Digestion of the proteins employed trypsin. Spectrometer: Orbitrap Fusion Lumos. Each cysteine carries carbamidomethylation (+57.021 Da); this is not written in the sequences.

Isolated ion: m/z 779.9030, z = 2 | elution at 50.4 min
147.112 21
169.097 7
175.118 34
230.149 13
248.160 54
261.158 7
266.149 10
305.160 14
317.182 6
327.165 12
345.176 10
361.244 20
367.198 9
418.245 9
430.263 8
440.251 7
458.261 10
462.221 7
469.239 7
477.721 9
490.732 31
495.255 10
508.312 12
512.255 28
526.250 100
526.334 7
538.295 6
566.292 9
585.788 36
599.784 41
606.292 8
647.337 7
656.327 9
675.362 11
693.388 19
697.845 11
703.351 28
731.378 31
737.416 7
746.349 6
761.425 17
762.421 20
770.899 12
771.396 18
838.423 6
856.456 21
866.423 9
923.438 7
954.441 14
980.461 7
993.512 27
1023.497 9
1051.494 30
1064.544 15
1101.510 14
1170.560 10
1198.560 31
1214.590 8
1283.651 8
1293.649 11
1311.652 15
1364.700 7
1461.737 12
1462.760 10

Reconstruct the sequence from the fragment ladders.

In neutral form, the 2+ precursor at m/z 779.9030 has a mass of 1557.791 Da.

With water plus a proton (19.018) as the starting point, the y ladder from the C-terminus reads:
y1 147.112: +128.094 = K
y2 248.160: +101.048 = T
y3 361.244: +113.084 = L/I
y4 508.312: +147.068 = F
y ion 693.388: +185.076 = a gap, perhaps A + N, or G + Q
y ion 856.456: +163.068 = Y
y ion 993.512: +137.056 = H
y ion 1064.544: +71.032 = A
y ion 1293.649: +229.105 = a gap, perhaps Q + T
y ion 1364.700: +71.051 = A
y ion 1461.737: +97.037 = P
From the last y ion up to MH+: 97.06 = P

The b series goes from the N-terminus, and its starting value is a proton (1.007):
b ion 266.149: +265.142 = a gap, perhaps H + K
b ion 367.198: +101.049 = T
b ion 495.255: +128.057 = Q
b ion 566.292: +71.037 = A
b ion 703.351: +137.059 = H
b ion 866.423: +163.072 = Y
b ion 923.438: +57.015 = G
b ion 980.461: +57.023 = G
b ion 1051.494: +71.033 = A
b ion 1198.560: +147.066 = F
b ion 1311.652: +113.092 = L/I
Going from the last b ion to the whole peptide (MH+ minus water): 229.14 = a gap, perhaps K + T

Calculated mass 1557.794 Da; matched peptide PPATQAHYGGAFLTK. The mass differences alone cannot distinguish L from I.

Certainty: firm
Ions assigned: 526.250 is b11^2, 248.160 is y2, 599.784 is b12^2, 490.732 is b10^2, 731.378 is y14^2, 1198.560 is b12, 1051.494 is b11, 703.351 is b7, 993.512 is y9, 856.456 is y8, 147.112 is y1, 361.244 is y3, 693.388 is y7, 771.396 is parent-NH3^2, 1311.652 is b13, 1064.544 is y10, 230.149 is y2-H2O, 1461.737 is y14, 508.312 is y4, 770.899 is parent-H2O^2, 697.845 is b14-H2O^2, 1293.649 is y12, 266.149 is b3, 1170.560 is a12, 495.255 is b5, 566.292 is b6, 1023.497 is a11, 866.423 is b8, 656.327 is b13^2, 367.198 is b4, 1283.651 is a13, 647.337 is y12^2, 980.461 is b10, 923.438 is b9, 1364.700 is y13, 169.097 is internal PA, 261.158 is internal FL, 462.221 is b9^2, 469.239 is internal PATQA, 538.295 is a6, 838.423 is a8